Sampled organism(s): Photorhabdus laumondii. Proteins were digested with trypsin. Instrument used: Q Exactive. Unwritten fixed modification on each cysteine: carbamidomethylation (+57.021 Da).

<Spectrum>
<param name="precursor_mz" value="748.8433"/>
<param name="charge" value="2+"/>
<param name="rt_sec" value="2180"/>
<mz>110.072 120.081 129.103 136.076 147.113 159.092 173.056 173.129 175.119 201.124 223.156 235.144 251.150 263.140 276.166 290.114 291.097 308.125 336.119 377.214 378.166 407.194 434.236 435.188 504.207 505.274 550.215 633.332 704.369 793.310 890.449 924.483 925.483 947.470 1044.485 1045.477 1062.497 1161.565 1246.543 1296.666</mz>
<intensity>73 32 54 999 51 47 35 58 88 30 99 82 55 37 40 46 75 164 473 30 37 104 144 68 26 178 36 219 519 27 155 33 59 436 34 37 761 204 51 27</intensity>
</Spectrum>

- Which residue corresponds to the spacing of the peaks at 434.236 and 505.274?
  Here the gap is 71.038, a match for alanine (A) with its residue mass of 71.037.

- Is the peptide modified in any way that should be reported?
  No modifications to list.

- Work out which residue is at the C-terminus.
  Arginine, written R.

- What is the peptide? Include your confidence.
  DGYVDGWAQAGTTR
ID confidence: 99%
Next best: none close

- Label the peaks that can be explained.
  Imm-Y at 136.076, Imm-W at 159.092, b2 at 173.056, y1 at 175.119, YV-CO internal at 235.144, YV internal at 263.140, y2 at 276.166, a3 at 308.125, b3 at 336.119, y3 at 377.214, YVD internal at 378.166, a4 at 407.194, y4 at 434.236, b4 at 435.188, y5 at 505.274, b5 at 550.215, y6 at 633.332, y7 at 704.369, b7 at 793.310, y8 at 890.449, y9 at 947.470, y10-H2O at 1044.485, y10-H2O isotope at 1045.477, y10 at 1062.497, y11 at 1161.565

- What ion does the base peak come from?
  That peak, m/z 136.076, is Imm-Y: the immonium ion of tyrosine.

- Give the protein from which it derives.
  Large ribosomal subunit protein uL6 (rplF, Q7MYG6), residues 56 to 69.

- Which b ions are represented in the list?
  b2, b3, b4, b5 and b7.